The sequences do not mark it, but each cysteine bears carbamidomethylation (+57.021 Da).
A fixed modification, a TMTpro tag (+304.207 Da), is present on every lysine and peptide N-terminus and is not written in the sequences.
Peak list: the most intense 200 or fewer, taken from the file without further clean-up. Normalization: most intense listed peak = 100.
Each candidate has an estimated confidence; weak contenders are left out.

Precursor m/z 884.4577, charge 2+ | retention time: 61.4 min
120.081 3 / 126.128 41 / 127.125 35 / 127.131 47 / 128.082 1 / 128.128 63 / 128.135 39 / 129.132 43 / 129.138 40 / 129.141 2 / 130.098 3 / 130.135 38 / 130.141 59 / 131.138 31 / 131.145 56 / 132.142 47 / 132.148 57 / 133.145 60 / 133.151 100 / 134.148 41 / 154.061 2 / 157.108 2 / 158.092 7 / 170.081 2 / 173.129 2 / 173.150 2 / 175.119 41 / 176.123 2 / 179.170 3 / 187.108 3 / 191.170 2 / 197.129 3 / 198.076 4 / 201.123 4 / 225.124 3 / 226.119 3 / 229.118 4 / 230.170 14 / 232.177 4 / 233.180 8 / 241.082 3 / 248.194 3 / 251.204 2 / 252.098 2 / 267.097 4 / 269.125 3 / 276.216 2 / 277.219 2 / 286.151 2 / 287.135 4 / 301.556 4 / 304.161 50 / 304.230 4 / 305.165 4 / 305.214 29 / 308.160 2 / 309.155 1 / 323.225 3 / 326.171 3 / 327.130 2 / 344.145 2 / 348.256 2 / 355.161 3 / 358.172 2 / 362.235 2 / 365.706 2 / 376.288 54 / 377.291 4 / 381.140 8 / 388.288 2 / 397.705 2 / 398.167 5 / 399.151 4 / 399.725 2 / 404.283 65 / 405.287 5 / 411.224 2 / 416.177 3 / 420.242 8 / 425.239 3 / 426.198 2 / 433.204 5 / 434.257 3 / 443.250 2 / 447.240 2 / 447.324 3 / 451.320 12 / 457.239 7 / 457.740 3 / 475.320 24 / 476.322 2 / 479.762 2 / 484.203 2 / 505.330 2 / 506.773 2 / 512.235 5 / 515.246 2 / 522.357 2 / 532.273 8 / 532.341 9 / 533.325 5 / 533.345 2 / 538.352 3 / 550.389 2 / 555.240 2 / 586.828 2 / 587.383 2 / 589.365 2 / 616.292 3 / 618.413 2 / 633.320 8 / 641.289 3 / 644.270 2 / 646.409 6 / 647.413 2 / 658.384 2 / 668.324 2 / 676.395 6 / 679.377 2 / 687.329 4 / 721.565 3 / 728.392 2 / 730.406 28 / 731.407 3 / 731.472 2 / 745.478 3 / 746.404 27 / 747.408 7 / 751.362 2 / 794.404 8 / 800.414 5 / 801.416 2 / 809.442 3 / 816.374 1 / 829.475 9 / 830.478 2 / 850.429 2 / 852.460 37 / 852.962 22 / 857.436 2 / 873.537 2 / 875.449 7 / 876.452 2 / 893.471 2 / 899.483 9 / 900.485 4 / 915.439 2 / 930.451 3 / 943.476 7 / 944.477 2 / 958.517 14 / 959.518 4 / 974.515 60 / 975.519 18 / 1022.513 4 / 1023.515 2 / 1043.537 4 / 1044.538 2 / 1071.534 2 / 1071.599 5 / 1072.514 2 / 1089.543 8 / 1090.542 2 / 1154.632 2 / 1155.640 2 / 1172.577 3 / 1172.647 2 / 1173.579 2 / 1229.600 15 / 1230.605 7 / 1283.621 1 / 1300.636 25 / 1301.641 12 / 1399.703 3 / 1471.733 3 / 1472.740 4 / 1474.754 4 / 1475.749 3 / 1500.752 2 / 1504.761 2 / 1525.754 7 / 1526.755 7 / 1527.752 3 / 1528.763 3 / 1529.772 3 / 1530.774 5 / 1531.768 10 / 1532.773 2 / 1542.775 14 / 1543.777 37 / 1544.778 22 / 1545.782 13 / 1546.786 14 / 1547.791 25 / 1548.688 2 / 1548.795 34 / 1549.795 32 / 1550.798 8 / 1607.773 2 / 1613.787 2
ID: VAGM[Oxidation]DVELTVEER, 99%
Modifications: oxidation on M4
Theoretical neutral mass: 1766.9045 Da
Intensity explained: 73%
Bonds covered: 12 of 12
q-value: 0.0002
Species: Rattus norvegicus
Neutral mass: 1766.901 Da
Labelled peaks: 175.119 is y1+; 304.161 is y2+; 433.204 is y3+; 532.273 is y4+; 633.320 is y5+; 746.404 is y6+; 875.449 is y7+; 974.515 is y8+; 1089.543 is y9+; 404.283 is b1+; 475.320 is b2+; 532.341 is b3+; 679.377 is b4+; 794.404 is b5+; 893.471 is b6+; 1022.513 is b7+; 157.108 is y1-H2O+; 158.092 is y1-NH3+; 286.151 is y2-H2O+; 287.135 is y2-NH3+; 416.177 is y3-NH3+; 515.246 is y4-NH3+; 616.292 is y5-NH3+; 728.392 is y6-H2O+; 857.436 is y7-H2O+; 1071.534 is y9-H2O+; 1072.514 is y9-NH3+; 1172.577 is y10-CH4SO+; 1229.600 is y11-CH4SO+; 1300.636 is y12-CH4SO+; 730.406 is b5-CH4SO+; 829.475 is b6-CH4SO+; 958.517 is b7-CH4SO+; 1071.599 is b8-CH4SO+; 1172.647 is b9-CH4SO+; 376.288 is a1+; 447.324 is a2+; 852.460 is precursor-CH4SO++; 173.129 is int. TV-CO; 201.123 is int. TV; 229.118 is int. VE; 344.145 is int. DVE; 443.250 is int. VELT; 305.214 is whole tag; 126.128 is reporter; 127.125 is reporter; 127.131 is reporter; 128.128 is reporter; 128.135 is reporter; 129.132 is reporter; 129.138 is reporter; 129.141 is reporter; 130.135 is reporter; 130.141 is reporter; 131.138 is reporter; 131.145 is reporter; 132.142 is reporter; 132.148 is reporter; 133.145 is reporter; 133.151 is reporter; 134.148 is reporter; 176.123 is y1+ M+1; 305.165 is y2+ M+1; 377.291 is a1+ M+1; 405.287 is b1+ M+1; 476.322 is b2+ M+1; 533.345 is b3+ M+1; 731.407 is b5-CH4SO+ M+1; 747.408 is y6+ M+1; 830.478 is b6-CH4SO+ M+1; 852.962 is precursor-CH4SO++ M+1; 876.452 is y7+ M+1; 959.518 is b7-CH4SO+ M+1; 975.519 is y8+ M+1; 1023.515 is b7+ M+1; 1090.542 is y9+ M+1; 1173.579 is y10-CH4SO+ M+1; 1230.605 is y11-CH4SO+ M+1; 1301.641 is y12-CH4SO+ M+1

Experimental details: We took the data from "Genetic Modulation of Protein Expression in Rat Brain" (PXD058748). Source species: Rattus norvegicus. The sample: material: whole brain. Digestion of the proteins employed trypsin. Setup: Orbitrap Fusion, HCD.